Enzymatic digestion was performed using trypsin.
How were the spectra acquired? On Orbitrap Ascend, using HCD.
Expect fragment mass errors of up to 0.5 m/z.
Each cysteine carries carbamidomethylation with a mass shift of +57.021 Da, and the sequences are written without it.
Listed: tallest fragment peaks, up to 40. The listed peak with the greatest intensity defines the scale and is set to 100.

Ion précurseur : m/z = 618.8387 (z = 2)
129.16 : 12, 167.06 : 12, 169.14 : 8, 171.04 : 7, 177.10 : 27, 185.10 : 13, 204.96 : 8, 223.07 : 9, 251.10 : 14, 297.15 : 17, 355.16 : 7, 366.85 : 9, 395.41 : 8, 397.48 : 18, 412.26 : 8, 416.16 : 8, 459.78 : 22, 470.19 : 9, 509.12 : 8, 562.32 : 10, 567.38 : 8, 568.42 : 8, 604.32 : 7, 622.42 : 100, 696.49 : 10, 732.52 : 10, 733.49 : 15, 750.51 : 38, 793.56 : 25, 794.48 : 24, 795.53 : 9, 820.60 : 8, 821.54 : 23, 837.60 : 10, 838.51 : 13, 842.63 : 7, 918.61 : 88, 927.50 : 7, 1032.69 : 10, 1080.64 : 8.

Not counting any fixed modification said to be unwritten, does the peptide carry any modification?
Yes. The peptide carries the following: a heavy SILAC label on R11.

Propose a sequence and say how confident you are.
1) GFNPAQPLNIR[Label:13C(6)15N(4)] (high, 99%)

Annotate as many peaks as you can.
a_2+ at 177.10 | y_1+ at 185.10 | b_2+ at 204.96 | y_3+ at 412.26 | b_4+ at 416.16 | y_8++ at 459.78 | b_5-NH3+ at 470.19 | y_5+ at 622.42 | y_6-H2O+ at 732.52 | y_6-NH3+ at 733.49 | y_6+ at 750.51 | y_7+ at 821.54 | y_8+ at 918.61 | y_9+ at 1032.69

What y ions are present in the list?
y1, y3, y5, y6, y7, y8 and y9.

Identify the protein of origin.
Nuclear pore complex protein Nup160 (NUP160, Q12769), residues 690 to 700.

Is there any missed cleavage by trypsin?
No missed sites.

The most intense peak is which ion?
For m/z 622.42, the assignment is y_5+: the last 5 residues (PLNIR), charge 1+.